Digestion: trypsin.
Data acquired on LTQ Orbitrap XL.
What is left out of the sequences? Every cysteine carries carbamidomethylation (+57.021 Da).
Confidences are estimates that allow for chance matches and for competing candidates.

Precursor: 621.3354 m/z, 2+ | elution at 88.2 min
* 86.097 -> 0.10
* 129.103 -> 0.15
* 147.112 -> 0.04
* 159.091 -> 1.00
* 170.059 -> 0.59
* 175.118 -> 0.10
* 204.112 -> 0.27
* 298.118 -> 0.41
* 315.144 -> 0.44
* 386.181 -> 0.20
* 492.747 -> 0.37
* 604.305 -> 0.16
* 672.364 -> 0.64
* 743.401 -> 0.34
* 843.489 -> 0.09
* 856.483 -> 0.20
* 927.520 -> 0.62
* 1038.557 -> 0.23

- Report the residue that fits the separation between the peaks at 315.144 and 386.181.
  Spacing 71.037 -> alanine (A), residue mass 71.037.

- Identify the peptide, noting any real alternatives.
  WQALAPQATQK
Match confidence: confident
Close rivals: none

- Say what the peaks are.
  immonium L/I 86.097 | y1-H2O 129.103 | y1 147.112 | immonium W 159.091 | b2-NH3 298.118 | b2 315.144 | b3 386.181 | y6 672.364 | y7 743.401 | y8 856.483 | y9 927.520 | y10-NH3 1038.557

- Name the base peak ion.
  m/z 159.091 is due to immonium W, that is, the immonium ion of tryptophan.

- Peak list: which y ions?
  y1, y6, y7, y8 and y9.